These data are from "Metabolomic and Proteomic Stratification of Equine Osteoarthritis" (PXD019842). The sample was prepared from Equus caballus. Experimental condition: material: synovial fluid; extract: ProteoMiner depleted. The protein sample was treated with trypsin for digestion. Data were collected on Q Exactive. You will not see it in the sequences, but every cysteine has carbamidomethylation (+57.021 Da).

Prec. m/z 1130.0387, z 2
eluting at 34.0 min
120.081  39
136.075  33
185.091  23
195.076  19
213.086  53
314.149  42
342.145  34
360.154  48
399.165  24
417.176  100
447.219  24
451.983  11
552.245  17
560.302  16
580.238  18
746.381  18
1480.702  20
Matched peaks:
| m/z | ion |
|---|---|
| 447.219 | y4 |
| 560.302 | y5 |
| 746.381 | y6 |
| 213.086 | b2 |
| 360.154 | b3 |
| 417.176 | b4 |
| 580.238 | b5 |
| 195.076 | b2-18 |
| 342.145 | b3-18 |
| 399.165 | b4-18 |
| 185.091 | a2 |
| 552.245 | a5 |
| 120.081 | Imm-F |
| 136.075 | Imm-Y |
Rank 1: (+26.02)-EGFGYLSPTGTTEFWLGNEK (tentative)
Precursor neutral mass: 2258.063 Da